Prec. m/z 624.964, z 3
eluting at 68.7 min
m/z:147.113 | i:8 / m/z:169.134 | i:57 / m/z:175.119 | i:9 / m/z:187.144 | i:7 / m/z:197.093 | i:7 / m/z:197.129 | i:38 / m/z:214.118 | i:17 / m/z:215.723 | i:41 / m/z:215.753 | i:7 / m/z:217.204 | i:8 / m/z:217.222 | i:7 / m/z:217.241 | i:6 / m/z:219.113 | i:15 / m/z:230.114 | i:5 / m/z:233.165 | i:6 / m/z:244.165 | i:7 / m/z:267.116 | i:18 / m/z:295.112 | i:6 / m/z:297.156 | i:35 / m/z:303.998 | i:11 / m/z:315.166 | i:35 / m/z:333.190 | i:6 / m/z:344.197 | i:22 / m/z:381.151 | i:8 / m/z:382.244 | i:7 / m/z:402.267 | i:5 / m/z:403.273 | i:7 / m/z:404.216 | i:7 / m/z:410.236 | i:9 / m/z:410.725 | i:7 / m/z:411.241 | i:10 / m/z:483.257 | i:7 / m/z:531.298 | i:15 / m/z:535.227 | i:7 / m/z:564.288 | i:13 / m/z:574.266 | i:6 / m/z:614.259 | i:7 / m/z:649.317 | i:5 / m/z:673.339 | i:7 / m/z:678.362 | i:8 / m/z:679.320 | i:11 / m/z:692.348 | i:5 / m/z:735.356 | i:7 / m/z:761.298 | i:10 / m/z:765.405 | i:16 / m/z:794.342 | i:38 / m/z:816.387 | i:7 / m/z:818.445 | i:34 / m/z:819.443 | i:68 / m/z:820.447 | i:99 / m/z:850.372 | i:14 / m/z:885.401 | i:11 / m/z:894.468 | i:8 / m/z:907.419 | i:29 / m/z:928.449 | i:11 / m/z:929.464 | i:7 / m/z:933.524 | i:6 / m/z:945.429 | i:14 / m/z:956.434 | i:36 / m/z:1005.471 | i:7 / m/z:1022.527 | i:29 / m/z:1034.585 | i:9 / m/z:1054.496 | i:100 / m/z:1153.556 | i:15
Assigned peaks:
147.113  y1
333.190  y2
531.298  y4
678.362  y5
765.405  y6
928.449  y7
816.387  b8
945.429  b9
649.317  y11-NH3^2
Interpretation: ETDRGVSAEYSFPTWK
Match confidence: 90%
Chemical formula: C84H121N21O28 | Matched intensity: 8% | Backbone bonds with an ion: 7 of 15 | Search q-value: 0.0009 | Observed mass: 1871.870 Da
Apparently also in the isolation window: M[Oxidation]HESLM[Oxidation]LFDSIC[Carbamidomethyl]NNK/3 at m/z 624.28, with y4 535.227, b5 614.259, b6 761.298, y7 850.372

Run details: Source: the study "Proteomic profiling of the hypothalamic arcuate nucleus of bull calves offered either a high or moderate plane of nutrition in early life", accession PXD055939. Sampled organism(s): Bos taurus. Proteolysis was carried out with trypsin. How were the spectra acquired? On Q Exactive HF, using HCD.